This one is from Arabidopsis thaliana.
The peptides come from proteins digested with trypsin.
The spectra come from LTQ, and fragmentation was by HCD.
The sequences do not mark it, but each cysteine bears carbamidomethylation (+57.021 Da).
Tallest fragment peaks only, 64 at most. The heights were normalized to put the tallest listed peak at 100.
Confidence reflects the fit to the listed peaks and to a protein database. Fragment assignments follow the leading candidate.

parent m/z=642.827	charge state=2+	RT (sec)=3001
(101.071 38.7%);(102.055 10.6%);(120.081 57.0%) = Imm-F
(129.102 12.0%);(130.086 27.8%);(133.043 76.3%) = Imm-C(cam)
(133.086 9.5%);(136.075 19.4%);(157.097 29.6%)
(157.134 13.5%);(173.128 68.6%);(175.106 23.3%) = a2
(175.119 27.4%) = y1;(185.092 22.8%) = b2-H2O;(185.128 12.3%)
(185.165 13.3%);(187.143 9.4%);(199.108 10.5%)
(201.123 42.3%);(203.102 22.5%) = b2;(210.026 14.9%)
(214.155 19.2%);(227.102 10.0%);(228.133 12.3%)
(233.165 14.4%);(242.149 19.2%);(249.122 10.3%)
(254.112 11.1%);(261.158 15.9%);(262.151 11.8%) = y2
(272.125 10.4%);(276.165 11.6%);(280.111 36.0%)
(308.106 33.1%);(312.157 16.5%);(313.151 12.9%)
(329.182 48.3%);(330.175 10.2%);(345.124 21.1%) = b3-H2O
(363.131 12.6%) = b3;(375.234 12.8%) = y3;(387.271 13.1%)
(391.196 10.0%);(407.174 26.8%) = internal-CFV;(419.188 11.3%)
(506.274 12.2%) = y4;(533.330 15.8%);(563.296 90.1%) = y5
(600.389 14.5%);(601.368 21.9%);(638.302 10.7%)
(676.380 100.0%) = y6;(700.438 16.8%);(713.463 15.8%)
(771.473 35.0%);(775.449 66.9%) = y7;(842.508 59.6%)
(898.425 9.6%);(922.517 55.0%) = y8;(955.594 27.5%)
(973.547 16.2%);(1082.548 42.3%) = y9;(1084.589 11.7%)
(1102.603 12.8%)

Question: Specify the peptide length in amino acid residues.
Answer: It contains 11 residues.

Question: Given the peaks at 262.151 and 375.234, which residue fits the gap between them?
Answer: Gap: 113.083 | Match: leucine or isoleucine (L/I) | Residue mass: 113.084

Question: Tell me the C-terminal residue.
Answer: Arginine (R).

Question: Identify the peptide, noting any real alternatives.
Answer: TTCFVLGMLSR (prob. 0.99)